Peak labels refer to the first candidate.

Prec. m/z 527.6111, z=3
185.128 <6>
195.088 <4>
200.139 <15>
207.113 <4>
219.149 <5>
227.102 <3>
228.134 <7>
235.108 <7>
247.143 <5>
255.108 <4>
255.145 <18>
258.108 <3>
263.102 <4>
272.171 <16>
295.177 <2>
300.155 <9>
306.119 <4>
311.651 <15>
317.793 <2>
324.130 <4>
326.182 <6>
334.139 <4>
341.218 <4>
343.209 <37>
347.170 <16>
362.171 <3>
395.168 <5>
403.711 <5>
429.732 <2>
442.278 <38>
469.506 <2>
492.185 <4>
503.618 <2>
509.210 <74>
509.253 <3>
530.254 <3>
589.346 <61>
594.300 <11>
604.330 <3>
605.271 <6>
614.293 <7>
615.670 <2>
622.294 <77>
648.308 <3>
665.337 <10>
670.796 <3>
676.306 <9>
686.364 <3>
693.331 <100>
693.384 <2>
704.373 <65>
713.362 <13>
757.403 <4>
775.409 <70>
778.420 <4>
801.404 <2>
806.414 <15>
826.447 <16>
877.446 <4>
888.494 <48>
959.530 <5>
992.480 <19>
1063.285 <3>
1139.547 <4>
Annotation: 272.17 is y2 +PR, 343.21 is y3 +A, 442.28 is y4 +V, 589.35 is y5 +F, 295.18 is y5^2, 704.37 is y6 +D, 775.41 is y7 +A, 888.49 is y8 +L, 959.53 is y9 +A, 195.09 is b2 +HG, 324.13 is b3 +E, 395.17 is b4 +A, 509.21 is b5 +N, 255.11 is b5^2, 622.29 is b6 +L, 311.65 is b6^2, 693.33 is b7 +A, 347.17 is b7^2, 806.41 is b8 +L, 403.71 is b8^2, 877.45 is b9 +A, 992.48 is b10 +D, 1139.55 is b11 +F, 255.15 is y2-NH3, 326.18 is y3-NH3, 686.36 is y6-H2O, 757.40 is y7-H2O, 306.12 is b3-H2O, 492.19 is b5-NH3, 605.27 is b6-NH3, 676.31 is b7-NH3, 594.30 is a6, 665.34 is a7, 778.42 is a8, 185.13 is int. LA, 200.14 is int. NL-CO, 219.15 is int. FV-CO, 228.13 is int. NL, 235.11 is int. DF-CO, 247.14 is int. FV, 258.11 is int. GEA, 263.10 is int. DF, 300.16 is int. LAD, 334.14 is int. ADF, 362.17 is int. DFV
Ranked matches:
  HGEANLALADFVAPR | confident
Modifications: none
Elemental formula: C70H109N21O21
Monoisotopic mass: 1579.8107 Da
Intensity explained: 91%
Cleavages seen: 12 of 14
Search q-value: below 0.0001
Protein: Methionine synthase (metH, Q8KBD1)
Position in protein: 1037-1051
Order not shown by the fragments: H1-G2, P14-R15

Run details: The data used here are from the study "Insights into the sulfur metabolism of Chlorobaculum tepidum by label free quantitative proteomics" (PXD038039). Organism(s): Chlorobaculum tepidum TLS. Sample conditions: material: whole cell lysate; time: 20 hours post incubation. The protease used was trypsin. Fragmentation was carried out by HCD.